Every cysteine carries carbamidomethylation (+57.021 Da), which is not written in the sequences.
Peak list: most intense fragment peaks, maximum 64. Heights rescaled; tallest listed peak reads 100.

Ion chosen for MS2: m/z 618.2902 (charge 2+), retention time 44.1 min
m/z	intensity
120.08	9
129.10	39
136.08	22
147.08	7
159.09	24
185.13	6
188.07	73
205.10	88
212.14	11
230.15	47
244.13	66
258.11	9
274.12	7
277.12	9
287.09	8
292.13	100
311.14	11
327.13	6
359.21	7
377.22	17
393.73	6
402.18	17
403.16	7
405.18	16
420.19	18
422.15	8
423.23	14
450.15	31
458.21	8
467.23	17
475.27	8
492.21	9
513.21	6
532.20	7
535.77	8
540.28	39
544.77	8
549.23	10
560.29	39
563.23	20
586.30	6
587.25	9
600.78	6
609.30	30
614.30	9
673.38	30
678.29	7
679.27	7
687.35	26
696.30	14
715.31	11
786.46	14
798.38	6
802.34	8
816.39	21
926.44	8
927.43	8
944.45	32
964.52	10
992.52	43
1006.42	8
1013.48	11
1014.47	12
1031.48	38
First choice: TKFYFEQSW (almost certain, 99%)
Mods: none | Monoisotopic mass: 1234.5659 Da | Explained intensity: 57% | Precursor neutral mass: 1234.566 Da | Order taken from the database: T1-K2
Annotated peaks: imm(F) at 120.08, imm(Y) at 136.08, imm(W) at 159.09, y1 at 205.10, b2-H2O at 212.14, b2 at 230.15, int. EQ at 258.11, y2-H2O at 274.12, int. FE at 277.12, y2 at 292.13, int. FY at 311.14, b3-H2O at 359.21, b3 at 377.22, y3-H2O at 402.18, y3-NH3 at 403.16, int. FEQ at 405.18, y3 at 420.19, int. FYF at 458.21, int. FEQS at 492.21, y4-NH3 at 532.20, b4 at 540.28, y4 at 549.23, int. KFYF at 586.30, int. FYFE at 587.25, y5-H2O at 678.29, y5-NH3 at 679.27, b5 at 687.35, y5 at 696.30, b6-H2O at 798.38, b6 at 816.39, b7-H2O at 926.44, b7-NH3 at 927.43, b7 at 944.45, y7 at 1006.42, b8-H2O at 1013.48, b8-H2O 13C at 1014.47, b8 at 1031.48

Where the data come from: The sample: run type: standard. Acquired with HCD fragmentation. No biological sample was used; the peptides were synthesised.